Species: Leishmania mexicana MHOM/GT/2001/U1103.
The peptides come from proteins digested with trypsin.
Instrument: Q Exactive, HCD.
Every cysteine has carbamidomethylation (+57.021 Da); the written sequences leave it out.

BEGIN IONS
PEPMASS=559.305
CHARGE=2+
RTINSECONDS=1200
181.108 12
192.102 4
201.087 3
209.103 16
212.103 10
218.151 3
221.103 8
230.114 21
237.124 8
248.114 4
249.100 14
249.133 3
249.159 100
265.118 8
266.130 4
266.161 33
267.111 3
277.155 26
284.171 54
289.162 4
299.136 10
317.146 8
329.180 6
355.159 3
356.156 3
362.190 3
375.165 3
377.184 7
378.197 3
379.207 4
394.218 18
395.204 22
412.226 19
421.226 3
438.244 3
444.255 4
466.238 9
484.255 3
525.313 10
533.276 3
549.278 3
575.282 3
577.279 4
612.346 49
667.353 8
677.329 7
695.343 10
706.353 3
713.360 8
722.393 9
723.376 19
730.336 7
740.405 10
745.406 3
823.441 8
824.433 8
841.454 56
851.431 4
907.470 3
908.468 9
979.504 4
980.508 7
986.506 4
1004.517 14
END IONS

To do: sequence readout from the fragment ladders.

The precursor at m/z 559.305 with charge 2+ has a neutral mass of 1116.595 Da.

y series | from C-terminus | start H2O + H+ (19.018):
y2 284.171: +265.153 = perhaps H + K (order unknown)
y3 412.226: +128.055 = Q
y4 525.313: +113.087 = L/I
y5 612.346: +87.033 = S
y6 740.405: +128.059 = Q
y7 841.454: +101.049 = T
y8 1004.517: +163.063 = Y
Going from the last y ion to the whole peptide (MH+): 113.09 = L/I

b series read N-terminus first; origin at a proton (1.007):
b2 277.155: +276.148 = perhaps L/I + Y (order unknown)
b3 378.197: +101.042 = T

Together the steps give LYTQSLQ<265.153>, with each open stretch written as its mass. Mass does not tell L from I, so L stands for either.

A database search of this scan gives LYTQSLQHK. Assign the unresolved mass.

HK accounts for the 265.153 gap (calc. 265.154).
Its calculated mass is 1116.593 Da, and the precursor gives 1116.595.

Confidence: 0.99
Assigned peaks:
212.103	TQ-H2O internal
230.114	TQ internal
237.124	YT-CO internal
249.159	a2
265.118	YT internal
266.161	y2-H2O
277.155	b2
284.171	y2
299.136	TQS-H2O internal
317.146	TQS internal
329.180	QSL internal
362.190	y6-NH3++
378.197	b3
379.207	LQH internal
394.218	y3-H2O
395.204	y3-NH3
412.226	y3
421.226	y7++
466.238	SLQH internal
525.313	y4
575.282	b5-H2O
612.346	y5
722.393	y6-H2O
723.376	y6-NH3
740.405	y6
823.441	y7-H2O
824.433	y7-NH3
841.454	y7
986.506	y8-H2O
1004.517	y8